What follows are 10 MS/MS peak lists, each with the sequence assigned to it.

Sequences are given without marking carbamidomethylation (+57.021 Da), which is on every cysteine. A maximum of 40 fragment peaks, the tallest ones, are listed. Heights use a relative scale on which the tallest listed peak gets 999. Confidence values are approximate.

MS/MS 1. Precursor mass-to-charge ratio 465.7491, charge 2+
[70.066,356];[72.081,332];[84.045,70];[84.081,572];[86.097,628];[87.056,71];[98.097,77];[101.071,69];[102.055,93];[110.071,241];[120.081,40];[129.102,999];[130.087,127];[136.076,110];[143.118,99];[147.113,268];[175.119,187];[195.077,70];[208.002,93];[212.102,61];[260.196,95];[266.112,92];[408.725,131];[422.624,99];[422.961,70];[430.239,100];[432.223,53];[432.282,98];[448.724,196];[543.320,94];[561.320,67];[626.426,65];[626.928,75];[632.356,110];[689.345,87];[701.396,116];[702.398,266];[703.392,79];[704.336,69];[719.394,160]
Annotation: y1 (147.113), y2 (260.196), y4 (432.282), y5 (561.320), y6 (632.356), y7 (719.394), y8++ (408.725), b2 (212.102), y1-H2O (129.102), y1-NH3 (130.087), y5-H2O (543.320), b2-NH3 (195.077), a1 (87.056), immonium P (70.066), immonium E-H2O (84.045), immonium K-NH3 (84.081), immonium L/I (86.097), immonium E (102.055)
Suggested sequence: NPSAETAIK [0.99]
Monoisotopic mass: 929.4818 Da | Stretches of unproven order: T6-A7

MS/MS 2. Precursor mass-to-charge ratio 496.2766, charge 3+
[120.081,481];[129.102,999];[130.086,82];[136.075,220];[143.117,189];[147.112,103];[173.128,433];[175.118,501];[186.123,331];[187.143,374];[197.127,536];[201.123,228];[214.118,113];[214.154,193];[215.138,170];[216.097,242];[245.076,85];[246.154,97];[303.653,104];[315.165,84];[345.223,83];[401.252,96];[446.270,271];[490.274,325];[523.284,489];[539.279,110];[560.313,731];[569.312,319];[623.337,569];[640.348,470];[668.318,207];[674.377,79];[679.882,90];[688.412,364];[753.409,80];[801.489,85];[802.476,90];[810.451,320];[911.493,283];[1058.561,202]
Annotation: y1 (175.118), y2 (246.154), y3 (345.223), y4 (446.270), y5 (560.313), y6 (688.412), y7 (801.489), y7++ (401.252), y9++ (523.284), y11++ (623.337), y12++ (679.882), b5-H2O (539.279), b6-H2O (668.318), a2 (214.154), p-H2O+++ (490.274), int. NTV (315.165)
Suggested sequence: QLSLDELKNTVAR [0.99]
Monoisotopic mass: 1485.8151 Da | Stretches of unproven order: S3-L4, D5-E6

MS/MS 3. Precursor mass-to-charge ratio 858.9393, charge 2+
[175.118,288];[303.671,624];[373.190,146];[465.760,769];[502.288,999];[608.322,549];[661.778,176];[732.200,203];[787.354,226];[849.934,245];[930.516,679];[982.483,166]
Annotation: y1 (175.118), y4 (502.288), y8 (930.516), y8++ (465.760), y11++ (608.322), b3 (373.190), b7 (787.354), p-H2O++ (849.934)
Suggested sequence: MLQEAVDSLLDNGRR [0.90]
Monoisotopic mass: 1715.8625 Da | Stretches of unproven order: M1-Q3, A5-D7, S8-D11, N12-R14

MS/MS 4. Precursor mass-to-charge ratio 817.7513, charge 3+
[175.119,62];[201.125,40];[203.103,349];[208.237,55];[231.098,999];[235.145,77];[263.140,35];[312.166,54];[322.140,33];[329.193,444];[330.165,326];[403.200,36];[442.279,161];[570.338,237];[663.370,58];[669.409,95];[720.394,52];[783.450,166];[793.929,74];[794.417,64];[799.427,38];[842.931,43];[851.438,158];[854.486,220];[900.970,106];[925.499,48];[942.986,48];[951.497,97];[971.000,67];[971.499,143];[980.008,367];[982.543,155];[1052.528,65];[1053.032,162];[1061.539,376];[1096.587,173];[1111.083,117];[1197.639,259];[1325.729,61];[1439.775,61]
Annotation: y1 (175.119), y3 (329.193), y4 (442.279), y5 (570.338), y6 (669.409), y7 (783.450), y8 (854.486), y10 (982.543), y11 (1096.587), y12 (1197.639), y13 (1325.729), y13++ (663.370), y14 (1439.775), y14++ (720.394), y15++ (793.929), y16++ (851.438), y17++ (900.970), y18++ (951.497), y19++ (980.008), y20++ (1061.539), y21++ (1111.083), b2 (231.098), b3 (330.165), y3-NH3 (312.166), y16-NH3++ (842.931), y18-NH3++ (942.986), y19-H2O++ (971.000), y19-NH3++ (971.499), y20-H2O++ (1052.528), b20-H2O++ (1053.032), a2 (203.103), int. TV (201.125), int. VY-CO (235.145), int. VY (263.140), int. YGT (322.140)
Suggested sequence: TEVYGTVDFNKTNGAANVQLPGR [0.99]
Monoisotopic mass: 2450.2190 Da | Stretches of unproven order: T1-E2, G14-A15, P21-G22

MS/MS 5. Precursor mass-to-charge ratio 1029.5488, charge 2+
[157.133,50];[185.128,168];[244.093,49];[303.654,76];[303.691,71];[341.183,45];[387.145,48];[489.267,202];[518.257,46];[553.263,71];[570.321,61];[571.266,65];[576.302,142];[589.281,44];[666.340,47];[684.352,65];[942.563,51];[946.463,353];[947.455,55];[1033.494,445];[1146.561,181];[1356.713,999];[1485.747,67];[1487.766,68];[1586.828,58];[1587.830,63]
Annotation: y5 (489.267), y6 (576.302), y9 (946.463), y10 (1033.494), y13 (1356.713), y14 (1485.747), b2 (185.128), b7-H2O (684.352), a2 (157.133)
Suggested sequence: IALSSTEPIISPSWSPSGTK [0.90]
Monoisotopic mass: 2057.0681 Da | Stretches of unproven order: I1-A2, L3-T6, P8-I10, P12-W14, P16-K20

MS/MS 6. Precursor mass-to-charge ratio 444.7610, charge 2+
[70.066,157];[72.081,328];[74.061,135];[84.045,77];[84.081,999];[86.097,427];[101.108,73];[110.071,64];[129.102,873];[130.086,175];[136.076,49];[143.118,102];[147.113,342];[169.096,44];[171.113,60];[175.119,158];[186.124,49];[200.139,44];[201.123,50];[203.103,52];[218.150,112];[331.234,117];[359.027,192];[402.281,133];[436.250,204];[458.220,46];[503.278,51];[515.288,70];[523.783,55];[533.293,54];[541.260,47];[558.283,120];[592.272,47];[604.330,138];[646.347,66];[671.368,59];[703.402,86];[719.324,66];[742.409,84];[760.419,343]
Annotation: y1 (147.113), y2 (218.150), y3 (331.234), y5 (503.278), y6 (604.330), y7 (703.402), y8 (760.419), b2 (186.124), b6 (558.283), b7 (671.368), b8 (742.409), y1-H2O (129.102), y1-NH3 (130.086), y2-H2O (200.139), y2-NH3 (201.123), b2-NH3 (169.096), b6-NH3 (541.260), a1 (101.108), p-NH3++ (436.250), immonium V (72.081), immonium T (74.061), immonium K-NH3 (84.081), immonium L/I (86.097)
Suggested sequence: KGVTGDLAK [0.99]
Monoisotopic mass: 887.5076 Da | Stretches of unproven order: G5-D6

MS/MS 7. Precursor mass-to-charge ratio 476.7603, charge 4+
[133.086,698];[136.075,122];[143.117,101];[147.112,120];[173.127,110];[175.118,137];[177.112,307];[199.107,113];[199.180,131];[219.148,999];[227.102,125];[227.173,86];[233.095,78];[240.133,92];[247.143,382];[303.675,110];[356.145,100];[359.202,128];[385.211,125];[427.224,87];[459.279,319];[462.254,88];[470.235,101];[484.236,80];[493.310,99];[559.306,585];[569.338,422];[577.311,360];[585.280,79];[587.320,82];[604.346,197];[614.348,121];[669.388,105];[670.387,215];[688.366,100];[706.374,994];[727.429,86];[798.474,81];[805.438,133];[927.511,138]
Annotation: y1 (175.118), y3 (359.202), y5 (569.338), y6 (670.387), y7 (798.474), y8 (927.511), y10++ (577.311), y10+++ (385.211), b5 (604.346), y12-NH3++ (706.374), b5-NH3 (587.320), int. PEE (356.145), int. PEEK (484.236)
Suggested sequence: KFTVQFPEEKTPISPR [0.99]
Monoisotopic mass: 1903.0203 Da | Stretches of unproven order: K1-Q5, P7-E8, P12-I13, S14-P15

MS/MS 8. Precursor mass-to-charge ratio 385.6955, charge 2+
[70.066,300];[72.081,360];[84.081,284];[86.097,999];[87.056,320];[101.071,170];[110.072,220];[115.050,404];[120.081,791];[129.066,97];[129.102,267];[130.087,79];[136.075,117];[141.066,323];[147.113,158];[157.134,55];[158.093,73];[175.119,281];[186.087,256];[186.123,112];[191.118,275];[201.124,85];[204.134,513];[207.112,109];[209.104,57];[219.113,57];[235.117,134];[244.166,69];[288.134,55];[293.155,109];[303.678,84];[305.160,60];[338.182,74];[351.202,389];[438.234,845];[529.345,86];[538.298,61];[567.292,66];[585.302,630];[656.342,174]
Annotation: y1 (147.113), y2 (204.134), y3 (351.202), y4 (438.234), y5 (585.302), y5++ (293.155), y6 (656.342), b2 (115.050), b3 (186.087), y1-H2O (129.102), y1-NH3 (130.087), y2-H2O (186.123), y5-H2O (567.292), a2 (87.056), a3 (158.093), int. GA-CO (101.071), int. GA (129.066), int. AF-CO (191.118), int. AF (219.113), immonium K-NH3 (84.081), immonium F (120.081)
Suggested sequence: GGAFSFGK [0.99]
Monoisotopic mass: 769.3759 Da | Stretches of unproven order: none

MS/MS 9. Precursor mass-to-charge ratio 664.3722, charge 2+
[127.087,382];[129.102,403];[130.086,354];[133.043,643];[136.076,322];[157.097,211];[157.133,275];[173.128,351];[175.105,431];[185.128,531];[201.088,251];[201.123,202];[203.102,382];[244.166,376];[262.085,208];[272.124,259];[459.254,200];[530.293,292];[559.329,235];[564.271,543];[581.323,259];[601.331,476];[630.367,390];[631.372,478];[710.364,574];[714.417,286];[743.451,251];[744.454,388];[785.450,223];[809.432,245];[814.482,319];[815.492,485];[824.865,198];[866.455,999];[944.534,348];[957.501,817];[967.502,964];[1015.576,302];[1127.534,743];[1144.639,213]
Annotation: y5 (559.329), y6 (630.367), y7 (743.451), y8 (814.482), b2 (185.128), a2 (157.133)
Suggested sequence: LAEAEALAAANKR [0.90]
Monoisotopic mass: 1326.7256 Da | Stretches of unproven order: L1-A2, E3-E5, A9-R13
Looks chimeric with: TTCTGVEMFRK/2 at m/z 665.32, with b2 (203.102), y4 (581.323), y5 (710.364), y6 (809.432), y7 (866.455), y8 (967.502), y9 (1127.534)

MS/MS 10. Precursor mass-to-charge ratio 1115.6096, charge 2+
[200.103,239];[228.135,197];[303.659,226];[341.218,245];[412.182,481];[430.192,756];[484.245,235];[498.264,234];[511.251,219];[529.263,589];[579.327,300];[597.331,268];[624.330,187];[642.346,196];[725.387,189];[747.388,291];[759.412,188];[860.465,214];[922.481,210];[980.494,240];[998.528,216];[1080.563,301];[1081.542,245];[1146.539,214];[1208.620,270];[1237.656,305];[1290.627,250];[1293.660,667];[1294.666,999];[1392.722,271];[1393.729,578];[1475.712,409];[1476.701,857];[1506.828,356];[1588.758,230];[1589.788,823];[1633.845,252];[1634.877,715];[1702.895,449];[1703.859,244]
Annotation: y6 (759.412), y7 (922.481), y9 (1080.563), y12 (1293.660), y13 (1392.722), y16 (1633.845), b3 (200.103), b7 (498.264), b8 (597.331), b10 (725.387), b8-H2O (579.327), int. AGV (228.135), int. VGAL (341.218), y12 M+1 (1294.666)
Suggested sequence: GAAIGAGVGALVGGVTGYNWQAIK [0.90]
Monoisotopic mass: 2229.1906 Da | Stretches of unproven order: G1-A3, I4-G7, G9-A10, G13-V15, T16-G17, N19-K24
Looks chimeric with: DSVGAVILGEYEHISEGDIVK/2 at m/z 1115.56, with b5 (430.192), b6 (529.263), b7 (642.346), y7 (747.388), y8 (860.465)

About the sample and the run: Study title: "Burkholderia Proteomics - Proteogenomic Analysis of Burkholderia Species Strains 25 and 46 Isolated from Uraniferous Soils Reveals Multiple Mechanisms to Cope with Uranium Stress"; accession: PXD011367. Sampled organism(s): Burkholderia sp. H5.7(2011). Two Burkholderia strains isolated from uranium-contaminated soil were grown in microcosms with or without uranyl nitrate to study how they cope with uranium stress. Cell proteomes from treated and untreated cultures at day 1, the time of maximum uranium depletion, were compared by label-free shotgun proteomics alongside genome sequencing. The protein sample was treated with trypsin for digestion. Spectrometer: Q Exactive.